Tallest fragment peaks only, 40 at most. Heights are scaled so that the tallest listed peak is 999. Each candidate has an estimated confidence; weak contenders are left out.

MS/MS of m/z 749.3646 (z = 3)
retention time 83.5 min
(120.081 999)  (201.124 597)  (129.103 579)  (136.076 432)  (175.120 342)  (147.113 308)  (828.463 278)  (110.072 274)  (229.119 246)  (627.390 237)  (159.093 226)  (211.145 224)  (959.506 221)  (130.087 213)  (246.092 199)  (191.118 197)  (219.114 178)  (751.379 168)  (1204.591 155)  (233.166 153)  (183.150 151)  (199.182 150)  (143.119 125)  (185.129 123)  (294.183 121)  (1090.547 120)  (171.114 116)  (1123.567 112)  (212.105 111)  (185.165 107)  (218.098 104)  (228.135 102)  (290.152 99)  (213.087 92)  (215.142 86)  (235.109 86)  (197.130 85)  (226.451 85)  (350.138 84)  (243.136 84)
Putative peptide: DIMNMPLVQNMMSNPEIIR
Match confidence: 0.90
Modified residues: none
Formula: C94H160N26O29S4
Precursor error: -0.3 ppm
Matched intensity: 26%
Cleavages seen: 7 of 18
Neutral mass: 2245.072 Da
Residues the ladder does not order: D1-I2, M3-Q9, S13-N14, P15-I18
Annotated peaks:
  175.120 y1
  627.390 y5
  828.463 y7
  959.506 y8
  1090.547 y9
  1204.591 y10
  229.119 b2
  201.124 a2

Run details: The proteins underwent trypsin digestion. Fragmentation method: HCD.